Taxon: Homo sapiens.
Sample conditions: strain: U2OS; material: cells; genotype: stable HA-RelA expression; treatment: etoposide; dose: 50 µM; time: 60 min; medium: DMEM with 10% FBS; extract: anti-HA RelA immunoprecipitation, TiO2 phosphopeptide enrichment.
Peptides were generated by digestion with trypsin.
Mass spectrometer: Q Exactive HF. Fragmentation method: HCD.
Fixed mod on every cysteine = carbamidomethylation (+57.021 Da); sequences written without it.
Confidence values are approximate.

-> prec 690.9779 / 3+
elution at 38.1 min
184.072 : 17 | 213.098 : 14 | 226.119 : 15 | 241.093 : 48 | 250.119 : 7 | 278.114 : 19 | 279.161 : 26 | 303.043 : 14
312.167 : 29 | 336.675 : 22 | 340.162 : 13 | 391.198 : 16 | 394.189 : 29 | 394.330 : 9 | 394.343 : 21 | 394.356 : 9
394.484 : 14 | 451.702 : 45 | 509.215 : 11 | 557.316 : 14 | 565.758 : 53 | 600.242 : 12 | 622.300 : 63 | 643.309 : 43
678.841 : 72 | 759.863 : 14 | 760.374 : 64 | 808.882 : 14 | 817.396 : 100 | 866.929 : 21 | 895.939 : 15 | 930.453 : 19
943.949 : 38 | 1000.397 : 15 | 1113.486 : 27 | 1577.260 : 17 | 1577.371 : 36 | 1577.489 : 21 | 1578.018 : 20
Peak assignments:
184.072,b2-98
241.093,b3-98
250.119,internal NY-28
278.114,internal NY
279.161,y4^2+
336.675,y5^2+
340.162,b4-98
391.198,internal NYL
394.189,y6^2+
451.702,y7^2+
509.215,y8^2+
557.316,y4
565.758,y9^2+
622.300,y10^2+
678.841,y11^2+
760.374,y12^2+
808.882,y13-17^2+
817.396,y13^2+
866.929,y14^2+
1000.397,y8-17
1113.486,y9-17
Interpretation: NS[Phospho]GVNYLILDDDDRERP (confidence 99%)
Molecular formula: C83H132N25O35P
Monoisotopic mass: 2069.9055 Da
Source protein: Breast cancer anti-estrogen resistance protein 3 (BCAR3, O75815)
Location: 470-486
Taxon: Homo sapiens
Residues the ladder does not order: N1-G3, R14-P17